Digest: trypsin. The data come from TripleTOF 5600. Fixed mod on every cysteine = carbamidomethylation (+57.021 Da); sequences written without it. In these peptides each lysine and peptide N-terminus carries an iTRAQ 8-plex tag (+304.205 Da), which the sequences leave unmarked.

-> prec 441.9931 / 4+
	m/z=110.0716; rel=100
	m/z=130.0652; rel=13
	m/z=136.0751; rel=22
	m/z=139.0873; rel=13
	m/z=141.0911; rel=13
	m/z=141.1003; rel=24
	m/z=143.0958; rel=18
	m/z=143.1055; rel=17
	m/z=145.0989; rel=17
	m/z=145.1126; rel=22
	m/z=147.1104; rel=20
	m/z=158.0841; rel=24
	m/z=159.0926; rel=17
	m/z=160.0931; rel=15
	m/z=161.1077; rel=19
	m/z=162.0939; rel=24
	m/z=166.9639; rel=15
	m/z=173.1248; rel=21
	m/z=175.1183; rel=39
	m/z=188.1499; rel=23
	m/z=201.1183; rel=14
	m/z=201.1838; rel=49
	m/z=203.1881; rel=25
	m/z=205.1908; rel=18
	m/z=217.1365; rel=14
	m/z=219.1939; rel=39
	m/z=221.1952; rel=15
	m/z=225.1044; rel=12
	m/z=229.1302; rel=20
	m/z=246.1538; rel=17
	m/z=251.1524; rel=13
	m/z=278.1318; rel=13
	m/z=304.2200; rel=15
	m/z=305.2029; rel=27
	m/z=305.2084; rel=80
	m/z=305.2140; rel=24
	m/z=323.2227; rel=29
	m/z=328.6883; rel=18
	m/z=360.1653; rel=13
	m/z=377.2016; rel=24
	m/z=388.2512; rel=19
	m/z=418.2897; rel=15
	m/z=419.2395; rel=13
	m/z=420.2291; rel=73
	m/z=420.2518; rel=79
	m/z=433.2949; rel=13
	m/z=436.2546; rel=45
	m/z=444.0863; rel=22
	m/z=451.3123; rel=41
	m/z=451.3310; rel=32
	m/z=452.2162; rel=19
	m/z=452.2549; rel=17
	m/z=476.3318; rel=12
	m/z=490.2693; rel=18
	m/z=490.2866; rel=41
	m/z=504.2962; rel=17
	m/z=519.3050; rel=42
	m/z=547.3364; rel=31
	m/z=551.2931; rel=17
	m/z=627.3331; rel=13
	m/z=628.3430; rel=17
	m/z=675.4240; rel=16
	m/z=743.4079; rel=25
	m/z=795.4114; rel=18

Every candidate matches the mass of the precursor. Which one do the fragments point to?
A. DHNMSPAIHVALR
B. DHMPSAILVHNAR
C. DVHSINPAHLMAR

Best fit: C
b and y ions matched in the spectrum: 1 for A, 2 for B and 8 for C.

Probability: 99%
Ion assignments: 110.0716 H immonium | 175.1183 y1 | 229.1302 y2-NH3 | 246.1538 y2 | 305.2140 intact tag | 328.6883 b3^2 | 360.1653 y3-NH3 | 377.2016 y3 | 419.2395 PAHL internal | 490.2866 y4 | 519.3050 b2 | 627.3331 y5 | 743.4079 b4